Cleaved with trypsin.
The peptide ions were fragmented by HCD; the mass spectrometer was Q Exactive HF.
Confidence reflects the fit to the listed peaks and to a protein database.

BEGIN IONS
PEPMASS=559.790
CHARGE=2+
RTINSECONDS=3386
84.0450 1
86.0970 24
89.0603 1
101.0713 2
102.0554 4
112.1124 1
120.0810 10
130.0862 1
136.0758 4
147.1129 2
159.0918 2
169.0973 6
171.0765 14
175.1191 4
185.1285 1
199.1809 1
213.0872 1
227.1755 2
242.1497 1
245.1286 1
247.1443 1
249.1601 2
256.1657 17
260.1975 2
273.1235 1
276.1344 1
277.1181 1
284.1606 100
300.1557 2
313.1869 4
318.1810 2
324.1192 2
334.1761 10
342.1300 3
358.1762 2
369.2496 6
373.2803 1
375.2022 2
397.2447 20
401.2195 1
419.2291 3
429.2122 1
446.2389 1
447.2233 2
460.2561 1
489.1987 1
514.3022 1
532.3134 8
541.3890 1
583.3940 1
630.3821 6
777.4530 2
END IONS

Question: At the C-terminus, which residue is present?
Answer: Residue: lysine (K).

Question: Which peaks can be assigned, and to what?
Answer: {"147.1129": "y1 +K", "260.1975": "y2 +L", "373.2803": "y3 +L", "630.3821": "y6 +AGE", "777.4530": "y7 +F", "213.0872": "b2 +[Gln->pyro-Glu]-QT", "342.1300": "b3 +E", "489.1987": "b4 +F", "130.0862": "y1-NH3", "324.1192": "b3-H2O", "84.0450": "a1", "86.0970": "imm(L/I)", "101.0713": "imm(Q)", "102.0554": "imm(E)", "120.0810": "imm(F)"}

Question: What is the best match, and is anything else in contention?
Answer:
  [Gln->pyro-Glu]-QTEFAGELLK (0.99)

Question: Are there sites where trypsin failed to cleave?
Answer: The peptide contains none.

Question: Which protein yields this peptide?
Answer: Putative pyruvate-flavodoxin oxidoreductase (nifJ, P52965), residues 894 to 903.